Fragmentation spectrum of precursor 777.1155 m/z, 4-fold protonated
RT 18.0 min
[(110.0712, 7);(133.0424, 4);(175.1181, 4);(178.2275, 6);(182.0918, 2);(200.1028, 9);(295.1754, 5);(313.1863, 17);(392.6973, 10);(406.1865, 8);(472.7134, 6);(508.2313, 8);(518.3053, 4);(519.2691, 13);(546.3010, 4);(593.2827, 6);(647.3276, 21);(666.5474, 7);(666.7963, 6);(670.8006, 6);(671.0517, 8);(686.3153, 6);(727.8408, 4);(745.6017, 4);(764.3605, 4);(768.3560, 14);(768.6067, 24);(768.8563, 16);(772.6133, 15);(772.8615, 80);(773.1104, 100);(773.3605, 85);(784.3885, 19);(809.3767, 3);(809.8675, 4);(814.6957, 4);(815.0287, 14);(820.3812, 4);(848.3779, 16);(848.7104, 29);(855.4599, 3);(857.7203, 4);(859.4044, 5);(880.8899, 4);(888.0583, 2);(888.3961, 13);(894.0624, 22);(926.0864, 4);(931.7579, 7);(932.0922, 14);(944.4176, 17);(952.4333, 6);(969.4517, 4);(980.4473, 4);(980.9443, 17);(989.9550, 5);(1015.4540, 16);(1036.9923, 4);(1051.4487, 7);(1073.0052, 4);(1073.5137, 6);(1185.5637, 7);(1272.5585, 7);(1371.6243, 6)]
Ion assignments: 175.12: y1; 406.19: y3; 519.27: y4; 647.33: y5; 784.39: y6; 392.70: y6^2; 944.42: y7; 472.71: y7^2; 1015.45: y8; 508.23: y8^2; 1185.56: y10; 593.28: y10^2; 1371.62: y12; 686.32: y12^2; 814.70: y21^3; 848.38: y22^3; 894.06: y23^3; 931.76: y24^3; 969.45: y25^3; 200.10: b2; 313.19: b3; 820.38: b22^3; 182.09: b2-H2O; 295.18: b3-H2O; 546.30: b5-NH3; 809.38: b14-H2O^2; 809.87: b14-NH3^2; 859.40: b15-NH3^2; 952.43: b17-NH3^2; 980.45: b18-H2O^2; 980.94: b18-NH3^2; 1036.99: b19-H2O^2; 1073.01: b20-NH3^2; 772.61: prec-H2O^4; 772.86: prec-NH3^4; 110.07: imm. H; 133.04: imm. C(cam); 773.11: prec-NH3^4 M+1; 773.36: prec-NH3^4 M+2; 848.71: y22^3 M+1; 932.09: y24^3 M+1; 1073.51: b20-NH3^2 M+1
ID: QALLHTANRPEDEC[Carbamidomethyl]VGEGLAC[Carbamidomethyl]HQLC[Carbamidomethyl]AR (high, 99%)
Modifications: carbamidomethylation on C14, carbamidomethylation on C21 and carbamidomethylation on C25
Calculated mass: 3104.4339 Da
Mass error: -0.3 ppm
Cleavages seen: 14 of 26
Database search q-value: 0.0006
Protein's organism: Homo sapiens
Precursor neutral mass: 3104.433 Da
Specificity: one end was not made by the enzyme
Order taken from the database: Q1-A2, A7-V15, G16-E17, G18-L19, C25-A26

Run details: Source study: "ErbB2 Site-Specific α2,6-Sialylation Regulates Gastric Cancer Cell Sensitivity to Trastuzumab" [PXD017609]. The origin of the sample is Homo sapiens. Sample conditions: material: ErbB2 immunoprecipitate, gel band. Proteins were cut into peptides with trypsin. Spectra were recorded on Orbitrap Fusion using HCD fragmentation.